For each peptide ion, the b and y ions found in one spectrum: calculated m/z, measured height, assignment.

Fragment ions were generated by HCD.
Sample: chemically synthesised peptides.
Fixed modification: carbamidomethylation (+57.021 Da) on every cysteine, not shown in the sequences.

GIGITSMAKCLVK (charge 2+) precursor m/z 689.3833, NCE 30
Mz 147.113 Int 343 y1
Mz 171.113 Int 172 b2
Mz 228.134 Int 385 b3
Mz 246.181 Int 84 y2
Mz 341.218 Int 112 b4
Mz 442.266 Int 38 b5
Mz 468.754 Int 35 y8²⁺
Mz 519.278 Int 354 y9²⁺
Mz 575.820 Int 88 y10²⁺
Mz 604.331 Int 682 y11²⁺
Mz 647.391 Int 95 y5
Mz 660.873 Int 34 y12²⁺
Mz 718.428 Int 207 y6
Mz 849.469 Int 167 y7
Mz 936.501 Int 394 y8
Mz 1019.501 Int 89 b10
Mz 1037.548 Int 1000 y9
Mz 1132.585 Int 85 b11
Mz 1207.654 Int 222 y11
Mz 1231.654 Int 100 b12

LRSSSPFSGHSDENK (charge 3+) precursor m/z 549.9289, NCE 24
Mz 131.081 Int 46 y2²⁺
Mz 147.113 Int 229 y1
Mz 253.116 Int 31 y4²⁺
Mz 261.156 Int 320 y2
Mz 314.674 Int 211 b6²⁺
Mz 365.162 Int 151 y6²⁺
Mz 390.198 Int 80 y3
Mz 393.672 Int 94 y7²⁺
Mz 431.725 Int 77 b8²⁺
Mz 437.188 Int 192 y8²⁺
Mz 505.225 Int 79 y4
Mz 528.765 Int 242 b10²⁺
Mz 559.249 Int 93 y10²⁺
Mz 572.281 Int 90 b11²⁺
Mz 592.257 Int 239 y5
Mz 602.765 Int 46 y11²⁺
Mz 629.794 Int 459 b12²⁺
Mz 689.797 Int 64 y13²⁺
Mz 694.315 Int 1000 b13²⁺
Mz 729.316 Int 135 y6
Mz 751.337 Int 364 b14²⁺
Mz 786.338 Int 138 y7
Mz 862.442 Int 55 b8
Mz 873.370 Int 164 y8
Mz 919.463 Int 97 b9

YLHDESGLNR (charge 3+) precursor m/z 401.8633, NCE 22
Mz 145.085 Int 12 y2²⁺
Mz 175.119 Int 66 y1
Mz 201.627 Int 134 y3²⁺
Mz 230.137 Int 118 y4²⁺
Mz 265.124 Int 97 b4²⁺
Mz 273.653 Int 154 y5²⁺
Mz 277.155 Int 27 b2
Mz 289.162 Int 1000 y2
Mz 329.645 Int 222 b5²⁺
Mz 338.175 Int 3 y6²⁺
Mz 373.161 Int 213 b6²⁺
Mz 395.688 Int 11 y7²⁺
Mz 401.672 Int 71 b7²⁺
Mz 402.246 Int 495 y3
Mz 414.214 Int 77 b3
Mz 458.214 Int 22 b8²⁺
Mz 459.267 Int 993 y4
Mz 464.218 Int 374 y8²⁺
Mz 520.760 Int 684 y9²⁺
Mz 529.241 Int 137 b4
Mz 546.299 Int 367 y5
Mz 658.283 Int 206 b5
Mz 675.342 Int 54 y6
Mz 745.315 Int 93 b6
Mz 790.369 Int 86 y7
Mz 802.337 Int 311 b7
Mz 915.421 Int 11 b8

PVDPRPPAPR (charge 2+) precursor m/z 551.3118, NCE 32
Mz 175.119 Int 13 y1
Mz 197.128 Int 7 b2
Mz 269.161 Int 4 y5²⁺
Mz 272.172 Int 4 y2
Mz 312.155 Int 11 b3
Mz 347.211 Int 2 y6²⁺
Mz 395.738 Int 1000 y7²⁺
Mz 440.262 Int 1 y4
Mz 537.314 Int 71 y5
Mz 565.309 Int 7 b5
Mz 759.415 Int 1 b7
Mz 790.468 Int 4 y7
Mz 830.452 Int 3 b8
Mz 927.505 Int 2 b9

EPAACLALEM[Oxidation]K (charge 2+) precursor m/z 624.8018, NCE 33
Mz 147.113 Int 596 y1
Mz 227.103 Int 169 b2
Mz 294.148 Int 549 y2
Mz 298.140 Int 70 b3
Mz 423.191 Int 300 y3
Mz 440.717 Int 166 y7²⁺
Mz 536.275 Int 544 y4
Mz 560.280 Int 200 y10²⁺
Mz 607.312 Int 1000 y5
Mz 720.396 Int 776 y6
Mz 880.427 Int 716 y7
Mz 951.464 Int 303 y8
Mz 1022.501 Int 219 y9

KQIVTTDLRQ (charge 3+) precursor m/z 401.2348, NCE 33
Mz 147.076 Int 198 y1
Mz 208.634 Int 11 y3²⁺
Mz 257.161 Int 79 b2
Mz 266.148 Int 13 y4²⁺
Mz 285.684 Int 24 b5²⁺
Mz 303.178 Int 208 y2
Mz 316.672 Int 17 y5²⁺
Mz 367.196 Int 18 y6²⁺
Mz 370.245 Int 424 b3
Mz 416.262 Int 1000 y3
Mz 469.313 Int 290 b4
Mz 528.314 Int 10 b9²⁺
Mz 531.289 Int 600 y4
Mz 570.361 Int 60 b5
Mz 632.336 Int 295 y5
Mz 733.384 Int 120 y6
Mz 786.436 Int 9 b7

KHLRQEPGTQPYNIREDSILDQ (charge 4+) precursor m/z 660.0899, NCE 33
Mz 147.076 Int 1000 y1
Mz 262.103 Int 903 y2
Mz 266.161 Int 39 b2
Mz 375.187 Int 90 y3
Mz 392.548 Int 13 b10³⁺
Mz 396.727 Int 72 b6²⁺
Mz 445.254 Int 38 b7²⁺
Mz 473.764 Int 55 b8²⁺
Mz 524.288 Int 262 b9²⁺
Mz 544.783 Int 31 y9²⁺
Mz 588.318 Int 753 b10²⁺
Mz 636.844 Int 32 b11²⁺
Mz 683.336 Int 21 y11²⁺
Mz 688.352 Int 151 b17³⁺
Mz 717.363 Int 524 b18³⁺
Mz 718.376 Int 132 b12²⁺
Mz 755.057 Int 213 b19³⁺
Mz 775.397 Int 49 b13²⁺
Mz 792.448 Int 165 b6
Mz 792.752 Int 33 b20³⁺
Mz 831.094 Int 106 b21³⁺
Mz 946.522 Int 19 b8
Mz 975.474 Int 101 y8
Mz 1032.025 Int 82 b17²⁺
Mz 1047.569 Int 60 b9
Mz 1075.541 Int 332 b18²⁺
Mz 1132.083 Int 181 b19²⁺
Mz 1175.628 Int 81 b10
Mz 1202.601 Int 40 y10

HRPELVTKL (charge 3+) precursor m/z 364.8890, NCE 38
Mz 132.102 Int 260 y1
Mz 147.587 Int 42 b2²⁺
Mz 196.114 Int 11 b3²⁺
Mz 260.197 Int 74 y2
Mz 260.635 Int 578 b4²⁺
Mz 294.167 Int 404 b2
Mz 317.177 Int 320 b5²⁺
Mz 361.245 Int 25 y3
Mz 366.711 Int 64 b6²⁺
Mz 391.220 Int 19 b3
Mz 460.313 Int 12 y4
Mz 520.263 Int 1000 b4
Mz 633.347 Int 847 b5
Mz 732.415 Int 151 b6
Mz 833.463 Int 12 b7